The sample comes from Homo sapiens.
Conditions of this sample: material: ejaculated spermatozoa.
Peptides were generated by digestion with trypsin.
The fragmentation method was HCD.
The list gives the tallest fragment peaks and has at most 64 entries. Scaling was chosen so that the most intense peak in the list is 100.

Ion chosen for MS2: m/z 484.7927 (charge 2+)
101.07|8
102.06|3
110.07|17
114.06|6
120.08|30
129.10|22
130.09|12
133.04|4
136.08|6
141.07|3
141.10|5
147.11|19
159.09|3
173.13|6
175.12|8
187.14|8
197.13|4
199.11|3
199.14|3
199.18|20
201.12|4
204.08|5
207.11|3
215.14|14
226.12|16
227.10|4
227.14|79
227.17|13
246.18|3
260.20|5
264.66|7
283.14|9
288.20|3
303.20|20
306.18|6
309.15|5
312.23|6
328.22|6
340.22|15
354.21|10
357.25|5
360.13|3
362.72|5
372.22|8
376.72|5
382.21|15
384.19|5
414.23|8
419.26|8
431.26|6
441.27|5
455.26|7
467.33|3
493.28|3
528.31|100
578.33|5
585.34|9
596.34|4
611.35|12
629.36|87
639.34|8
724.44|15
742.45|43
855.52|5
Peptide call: [+42.0106]-ALLTPQGVK (99%)
Elemental formula: C44H77N11O13 | Error: +0.6 ppm | Intensity explained: 72% | Cleavages seen: 8 of 8 | Protein: Uncharacterized protein C8orf74 (C8orf74, Q6P047) | Location: 2-10 | Species: Homo sapiens | Observed mass: 967.571 Da
Fragment assignments:
101.07|8 [Imm-Q]
102.06|3 [?]
110.07|17 [?]
114.06|6 [b1+]
120.08|30 [?]
129.10|22 [y1-H2O+]
130.09|12 [y1-NH3+]
133.04|4 [?]
136.08|6 [?]
141.07|3 [?]
141.10|5 [?]
147.11|19 [y1+]
159.09|3 [?]
173.13|6 [?]
175.12|8 [?]
187.14|8 [internal-LT-CO]
197.13|4 [internal-LT-H2O]
199.11|3 [internal-TP]
199.14|3 [a2+]
199.18|20 [?]
201.12|4 [?]
204.08|5 [?]
207.11|3 [?]
215.14|14 [internal-LT]
226.12|16 [internal-PQ]
227.10|4 [?]
227.14|79 [b2+]
227.17|13 [?]
246.18|3 [y2+]
260.20|5 [?]
264.66|7 [y5++]
283.14|9 [internal-PQG]
288.20|3 [?]
303.20|20 [y3+]
306.18|6 [y6-H2O++]
309.15|5 [?]
312.23|6 [a3+]
328.22|6 [internal-LLT]
340.22|15 [b3+]
354.21|10 [?]
357.25|5 [?]
360.13|3 [?]
362.72|5 [y7-H2O++]
372.22|8 [?]
376.72|5 [?]
382.21|15 [internal-PQGV]
384.19|5 [internal-TPQG]
414.23|8 [y4-NH3+]
419.26|8 [y8-H2O++]
431.26|6 [y4+]
441.27|5 [b4+]
455.26|7 [?]
467.33|3 [?]
493.28|3 [?]
528.31|100 [y5+]
578.33|5 [?]
585.34|9 [?]
596.34|4 [?]
611.35|12 [y6-H2O+]
629.36|87 [y6+]
639.34|8 [?]
724.44|15 [y7-H2O+]
742.45|43 [y7+]
855.52|5 [y8+]